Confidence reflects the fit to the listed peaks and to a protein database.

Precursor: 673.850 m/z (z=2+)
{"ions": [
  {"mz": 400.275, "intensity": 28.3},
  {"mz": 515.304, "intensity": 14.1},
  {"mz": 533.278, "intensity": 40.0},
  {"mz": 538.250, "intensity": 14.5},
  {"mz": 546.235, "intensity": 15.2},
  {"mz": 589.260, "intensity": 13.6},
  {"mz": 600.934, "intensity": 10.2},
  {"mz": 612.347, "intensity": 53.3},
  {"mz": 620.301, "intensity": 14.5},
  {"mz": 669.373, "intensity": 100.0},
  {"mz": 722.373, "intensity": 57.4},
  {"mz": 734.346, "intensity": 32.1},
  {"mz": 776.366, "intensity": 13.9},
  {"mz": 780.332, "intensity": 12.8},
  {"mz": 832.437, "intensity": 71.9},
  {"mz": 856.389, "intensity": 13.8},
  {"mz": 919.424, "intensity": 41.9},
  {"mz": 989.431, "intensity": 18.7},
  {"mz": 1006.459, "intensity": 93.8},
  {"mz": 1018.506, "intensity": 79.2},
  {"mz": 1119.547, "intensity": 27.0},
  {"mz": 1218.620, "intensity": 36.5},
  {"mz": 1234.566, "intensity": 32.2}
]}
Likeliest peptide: QSIWYGPDRPK
Chance of being right: 0.99
Mods: none
Theoretical neutral mass: 1345.6779 Da
Intensity explained: 41%
Observed mass: 1345.685 Da
Termini: one end was not made by the enzyme
Stretches of unproven order: S2-I3, P7-K11
Annotated peaks: {"612.35": "y5", "669.37": "y6", "832.44": "y7", "1018.51": "y8", "1218.62": "y10"}

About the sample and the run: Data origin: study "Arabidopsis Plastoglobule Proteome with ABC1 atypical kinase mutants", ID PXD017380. The sample material stems from Arabidopsis thaliana. Sample details: strain: Col-0; time: 2.5 weeks growth; medium: soil, 16 hour photoperiod. The sample was digested using trypsin. These spectra were measured on Q Exactive.